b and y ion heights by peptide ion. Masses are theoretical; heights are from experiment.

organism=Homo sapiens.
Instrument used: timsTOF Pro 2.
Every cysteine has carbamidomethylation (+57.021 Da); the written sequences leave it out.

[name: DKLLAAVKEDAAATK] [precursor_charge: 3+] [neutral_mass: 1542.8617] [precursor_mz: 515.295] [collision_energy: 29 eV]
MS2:
502.275, int 100 (y10++);
932.505, int 96 (y9);
417.222, int 93 (y8++);
484.792, int 91 (b9++);
461.272, int 83 (y5);
537.793, int 83 (y11++);
612.372, int 74 (b6);
470.297, int 65 (b4);
357.213, int 59 (b3);
542.306, int 48 (b10++);
594.335, int 44 (y12++);
705.341, int 44 (y7);
319.198, int 43 (y3);
466.756, int 39 (y9++);
576.299, int 24 (y6);
613.343, int 22 (b12++);
390.235, int 20 (y4);
541.334, int 19 (b5);
833.436, int 19 (y8)

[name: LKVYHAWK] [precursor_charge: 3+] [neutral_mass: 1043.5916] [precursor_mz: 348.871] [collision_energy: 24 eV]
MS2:
404.229, int 100 (y3);
541.288, int 74 (y4);
333.192, int 67 (y2);
704.352, int 67 (y5);
803.420, int 26 (y6)

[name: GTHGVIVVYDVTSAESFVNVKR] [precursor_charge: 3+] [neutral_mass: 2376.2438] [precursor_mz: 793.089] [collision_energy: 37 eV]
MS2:
521.272, int 100 (b10++);
565.309, int 55 (b6);
452.225, int 54 (b5);
516.325, int 54 (y4);
489.772, int 52 (y8++);
668.865, int 49 (y12++);
1041.536, int 48 (b10);
570.806, int 46 (b11++);
615.394, int 43 (y5);
303.214, int 42 (y2);
463.758, int 36 (b9++);
1140.605, int 36 (b11);
402.282, int 34 (y3);
1041.565, int 34 (y19++);
849.494, int 33 (y7);
619.330, int 33 (y11++);
621.330, int 32 (b12++);
807.910, int 31 (y14++);
1102.073, int 31 (b21++);
726.378, int 30 (y13++);
1049.574, int 30 (y9);
664.378, int 29 (b7);
568.807, int 28 (y10++);
763.446, int 26 (b8);
762.462, int 25 (y6);
525.291, int 24 (y9++);
906.978, int 24 (y16++);
1237.654, int 24 (y11);
1136.606, int 23 (y10);
353.157, int 20 (b4);
978.537, int 20 (y8);
425.251, int 18 (y7++);
1399.722, int 18 (b14);
963.520, int 16 (y17++);
296.135, int 15 (b3);
808.402, int 13 (b16++);
1336.722, int 9 (y12);
332.692, int 7 (b7++);
1013.054, int 7 (y18++);
1241.652, int 7 (b12);
1451.749, int 7 (y13);
664.846, int 6 (b13++)

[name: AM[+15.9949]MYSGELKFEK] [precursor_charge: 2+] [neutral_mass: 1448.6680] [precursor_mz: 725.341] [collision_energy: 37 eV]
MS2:
664.403, int 100 (y5);
937.499, int 87 (y8);
423.224, int 79 (y3);
551.319, int 73 (y4);
850.467, int 60 (y7);
219.080, int 58 (b2);
1174.527, int 50 (b10);
350.120, int 45 (b3);
1100.562, int 43 (y9);
1303.570, int 38 (b11);
1231.603, int 27 (y10)

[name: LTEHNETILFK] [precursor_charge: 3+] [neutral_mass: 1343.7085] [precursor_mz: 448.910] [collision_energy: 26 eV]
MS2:
501.274, int 100 (y8++);
750.440, int 100 (y6);
724.326, int 98 (b6);
938.458, int 61 (b8);
520.349, int 59 (y4);
294.181, int 54 (y2);
621.397, int 54 (y5);
595.283, int 52 (b5);
407.265, int 24 (y3);
825.374, int 22 (b7)

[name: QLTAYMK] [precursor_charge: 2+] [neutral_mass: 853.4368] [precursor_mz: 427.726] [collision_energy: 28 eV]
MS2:
613.301, int 100 (y5);
278.153, int 52 (y2);
441.217, int 44 (y3);
512.254, int 44 (y4);
343.198, int 7 (b3)

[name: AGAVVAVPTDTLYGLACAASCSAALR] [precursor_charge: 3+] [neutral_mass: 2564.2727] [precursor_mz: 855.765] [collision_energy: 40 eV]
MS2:
517.309, int 100 (y5);
359.240, int 97 (y3);
568.345, int 94 (b7);
533.742, int 81 (y10++);
677.340, int 79 (y6);
835.409, int 76 (y8);
906.446, int 76 (y9);
999.475, int 75 (y19++);
1315.689, int 70 (b14);
430.277, int 60 (y4);
1066.477, int 60 (y10);
299.171, int 57 (b4);
469.277, int 57 (b6);
735.845, int 54 (y14++);
453.727, int 41 (y9++);
398.240, int 38 (b5);
1049.009, int 38 (y20++);
764.372, int 36 (y7);
1095.604, int 36 (b12);
1137.514, int 33 (y11);
288.203, int 25 (y2);
1258.668, int 21 (b13);
1307.620, int 17 (y13);
1470.683, int 17 (y14);
766.446, int 16 (b9);
982.520, int 16 (b11)

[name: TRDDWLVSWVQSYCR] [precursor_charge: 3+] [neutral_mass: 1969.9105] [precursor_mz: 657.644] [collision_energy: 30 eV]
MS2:
713.304, int 100 (y5);
812.372, int 95 (y6);
585.245, int 93 (y4);
406.690, int 62 (y6++);
258.156, int 61 (b2);
335.150, int 55 (y2);
357.155, int 52 (y5++);
1085.483, int 47 (y8);
998.451, int 46 (y7);
487.241, int 45 (b8++);
443.725, int 44 (b7++);
337.648, int 39 (b5++);
787.373, int 37 (b6);
674.289, int 36 (b5);
737.360, int 36 (b12++);
886.442, int 36 (b7);
373.183, int 35 (b3);
1258.621, int 32 (b10);
629.814, int 30 (b10++);
857.388, int 30 (y13++);
1159.553, int 30 (b9);
498.213, int 28 (y3);
394.190, int 26 (b6++);
1473.712, int 22 (b12);
543.245, int 19 (y8++);
1184.552, int 19 (y9);
973.474, int 9 (b8);
488.210, int 8 (b4);
742.361, int 8 (y11++)